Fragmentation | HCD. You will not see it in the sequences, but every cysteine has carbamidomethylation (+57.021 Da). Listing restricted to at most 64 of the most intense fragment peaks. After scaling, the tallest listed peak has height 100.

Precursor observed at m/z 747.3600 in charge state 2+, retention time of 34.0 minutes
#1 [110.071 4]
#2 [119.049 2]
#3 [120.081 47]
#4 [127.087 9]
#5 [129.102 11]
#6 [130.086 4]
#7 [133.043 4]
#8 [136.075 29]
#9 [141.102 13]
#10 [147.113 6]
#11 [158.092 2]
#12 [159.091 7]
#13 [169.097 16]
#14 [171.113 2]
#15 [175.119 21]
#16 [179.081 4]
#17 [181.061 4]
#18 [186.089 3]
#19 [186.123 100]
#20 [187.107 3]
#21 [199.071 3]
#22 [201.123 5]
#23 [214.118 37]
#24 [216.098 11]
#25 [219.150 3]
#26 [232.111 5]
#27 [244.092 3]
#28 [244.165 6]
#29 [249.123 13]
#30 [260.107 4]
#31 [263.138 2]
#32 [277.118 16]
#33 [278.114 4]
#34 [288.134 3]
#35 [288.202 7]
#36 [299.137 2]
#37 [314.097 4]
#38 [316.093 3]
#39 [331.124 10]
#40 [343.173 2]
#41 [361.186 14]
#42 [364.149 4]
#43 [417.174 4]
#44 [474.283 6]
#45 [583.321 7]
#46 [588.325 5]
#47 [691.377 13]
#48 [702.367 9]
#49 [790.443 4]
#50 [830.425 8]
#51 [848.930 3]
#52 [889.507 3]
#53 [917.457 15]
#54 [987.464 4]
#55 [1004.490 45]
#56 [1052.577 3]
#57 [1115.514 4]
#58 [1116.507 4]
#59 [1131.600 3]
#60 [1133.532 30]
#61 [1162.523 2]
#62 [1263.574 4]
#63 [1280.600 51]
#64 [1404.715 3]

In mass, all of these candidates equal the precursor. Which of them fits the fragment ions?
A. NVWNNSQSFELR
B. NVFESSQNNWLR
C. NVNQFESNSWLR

Result: B, NVFESSQNNWLR. How many b and y ions match? 4 for A, 12 for B and 5 for C.

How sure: firm
Marked peaks:
m/z 120.081: imm(F)
m/z 158.092: y1-NH3
m/z 159.091: imm(W)
m/z 175.119: y1
m/z 186.123: a2
m/z 214.118: b2
m/z 216.098: int SQ
m/z 249.123: int FE-CO
m/z 277.118: int FE
m/z 288.202: y2
m/z 343.173: b3-H2O
m/z 361.186: b3
m/z 364.149: int FES
m/z 417.174: int SSQN
m/z 474.283: y3
m/z 588.325: y4
m/z 702.367: y5
m/z 830.425: y6
m/z 917.457: y7
m/z 987.464: y8-NH3
m/z 1004.490: y8
m/z 1115.514: y9-H2O
m/z 1116.507: y9-NH3
m/z 1133.532: y9
m/z 1263.574: y10-NH3
m/z 1280.600: y10